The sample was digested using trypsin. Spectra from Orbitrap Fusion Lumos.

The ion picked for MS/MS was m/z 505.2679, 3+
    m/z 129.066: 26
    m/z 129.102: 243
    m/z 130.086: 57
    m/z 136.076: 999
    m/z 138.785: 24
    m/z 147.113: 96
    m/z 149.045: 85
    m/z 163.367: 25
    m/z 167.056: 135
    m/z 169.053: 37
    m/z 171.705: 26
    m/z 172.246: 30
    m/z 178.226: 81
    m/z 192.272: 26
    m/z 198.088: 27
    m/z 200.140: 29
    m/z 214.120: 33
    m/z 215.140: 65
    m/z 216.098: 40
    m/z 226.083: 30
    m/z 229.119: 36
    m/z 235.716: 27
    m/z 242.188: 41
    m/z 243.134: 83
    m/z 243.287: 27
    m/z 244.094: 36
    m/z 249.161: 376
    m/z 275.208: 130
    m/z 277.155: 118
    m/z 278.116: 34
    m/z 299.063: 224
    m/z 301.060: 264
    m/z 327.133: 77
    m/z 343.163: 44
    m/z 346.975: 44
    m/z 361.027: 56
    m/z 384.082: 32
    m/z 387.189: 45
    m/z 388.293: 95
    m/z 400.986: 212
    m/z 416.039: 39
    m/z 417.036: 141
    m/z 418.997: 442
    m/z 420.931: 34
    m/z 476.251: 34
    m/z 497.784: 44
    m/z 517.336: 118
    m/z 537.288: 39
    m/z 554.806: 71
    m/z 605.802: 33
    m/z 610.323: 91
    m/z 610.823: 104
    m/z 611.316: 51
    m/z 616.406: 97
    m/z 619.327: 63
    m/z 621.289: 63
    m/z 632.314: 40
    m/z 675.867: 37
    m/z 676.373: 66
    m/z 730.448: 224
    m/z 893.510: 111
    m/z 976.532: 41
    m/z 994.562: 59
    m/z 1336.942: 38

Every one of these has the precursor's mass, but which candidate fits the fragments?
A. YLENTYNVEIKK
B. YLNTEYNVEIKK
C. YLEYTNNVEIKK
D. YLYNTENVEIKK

Answer: A
How many b and y ions match? 14 for A, 11 for B, 10 for C and 9 for D.

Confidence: very strong, 99%
Matched peaks: 136.08 Y immonium, 249.16 a2, 129.10 y1-H2O, 730.45 y6, 275.21 y2, 517.34 y4, 277.16 b2, 893.51 y7, 610.82 y10-H2O 2+ isotope, 616.41 y5, 147.11 y1, 388.29 y3, 610.32 y10-H2O 2+, 243.13 internal-LE, 554.81 y9 2+, 215.14 internal-LE-CO, 619.33 y10 2+, 621.29 b5, 994.56 y8, 130.09 y1-NH3, 343.16 internal-NVE, 497.78 y8 2+, 242.19 internal-IK, 216.10 internal-NT, 675.87 y11 2+, 229.12 internal-VE, 244.09 internal-EN, 278.12 internal-YN, 214.12 internal-NV, 226.08 internal-EN-H2O, 198.09 internal-NT-H2O